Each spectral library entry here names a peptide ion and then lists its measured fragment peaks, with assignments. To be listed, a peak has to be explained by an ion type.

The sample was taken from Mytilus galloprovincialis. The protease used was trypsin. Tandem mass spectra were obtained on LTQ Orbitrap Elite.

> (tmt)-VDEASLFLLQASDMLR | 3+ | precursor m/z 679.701
120.081 | 63 [F immonium]; 175.120 | 27 [y1]; 329.240 | 19 [b1]; 419.243 | 35 [y3]; 644.342 | 34 [b4]; 692.341 | 29 [y6]
713.364 | 36 [b5-H2O]; 731.379 | 100 [b5]; 820.396 | 38 [y7]; 844.459 | 55 [b6]; 933.475 | 46 [y8]; 991.524 | 49 [b7]
Match probability: 99%

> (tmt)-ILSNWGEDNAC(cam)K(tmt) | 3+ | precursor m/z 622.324
102.055 | 8 [E immonium]; 133.043 | 4 [C(cam) immonium]; 159.076 | 6 [internal GE-CO]; 159.091 | 100 [W immonium]; 187.071 | 11 [internal GE]; 202.082 | 3 [internal SN]
230.076 | 9 [internal DN]; 230.170 | 80 [intact tag]; 284.087 | 3 [internal GED-H2O]; 301.113 | 3 [internal DNA]; 302.097 | 3 [internal GED]; 315.258 | 24 [a1]
343.253 | 51 [b1]; 376.275 | 57 [y1]; 428.343 | 6 [a2]; 456.337 | 41 [b2]; 515.373 | 5 [a3]; 519.278 | 2 [y2-NH3]
525.358 | 10 [b3-H2O]; 536.305 | 68 [y2]; 543.369 | 46 [b3]; 607.342 | 25 [y3]; 629.417 | 27 [a4]; 639.401 | 12 [b4-H2O]
657.411 | 81 [b4]; 704.356 | 5 [y4-NH3]; 721.382 | 13 [y4]; 815.495 | 13 [a5]; 819.390 | 7 [y5-NH3]; 836.413 | 11 [y5]
843.489 | 11 [b5]; 883.478 | 4 [b6-NH3]; 900.513 | 12 [b6]; 948.420 | 2 [y6-NH3]; 1005.447 | 8 [y7-NH3]; 1144.571 | 5 [b8]
Match probability: 99%

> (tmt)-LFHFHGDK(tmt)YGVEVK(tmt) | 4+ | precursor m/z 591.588
102.054 | 2 [E immonium]; 110.070 | 100 [H immonium]; 120.080 | 30 [F immonium]; 136.075 | 6 [Y immonium]; 167.091 | 3 [internal HG-CO]; 195.086 | 5 [internal HG]
230.169 | 65 [intact tag]; 257.138 | 11 [internal FH-CO]; 285.133 | 11 [internal FH]; 310.113 | 4 [internal HGD]; 314.192 | 7 [b3++]; 315.257 | 18 [a1]
343.252 | 39 [b1]; 376.273 | 36 [y1]; 462.324 | 13 [a2]; 475.340 | 17 [y2]; 490.318 | 82 [b2]; 530.306 | 3 [internal GDK(tmt)]
599.382 | 33 [a3]; 604.382 | 20 [y3]; 627.376 | 53 [b3]; 693.370 | 3 [internal GDK(tmt)Y]; 703.445 | 3 [y4]; 746.450 | 10 [a4]
760.470 | 15 [y5]; 774.445 | 16 [b4]; 923.534 | 7 [y6]; 1083.542 | 6 [b7]; 1452.837 | 27 [y9]; 1589.879 | 7 [y10]
Match probability: 99%

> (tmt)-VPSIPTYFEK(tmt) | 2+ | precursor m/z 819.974
120.080 | 2 [F immonium]; 136.075 | 6 [Y immonium]; 230.168 | 100 [intact tag]; 280.163 | 5 [internal PSI-H2O]; 298.174 | 3 [internal PSI]; 301.242 | 37 [a1]
329.236 | 29 [b1]; 344.158 | 3 [internal PTY-H2O]; 362.168 | 3 [internal PTY]; 376.273 | 10 [y1]; 485.323 | 4 [a3]; 505.314 | 4 [y2]
513.319 | 12 [b3]; 598.409 | 7 [a4]; 626.401 | 4 [b4]; 652.382 | 10 [y3]; 815.442 | 7 [y4]; 1013.541 | 26 [y6]
1310.708 | 6 [y9]
Match probability: 99%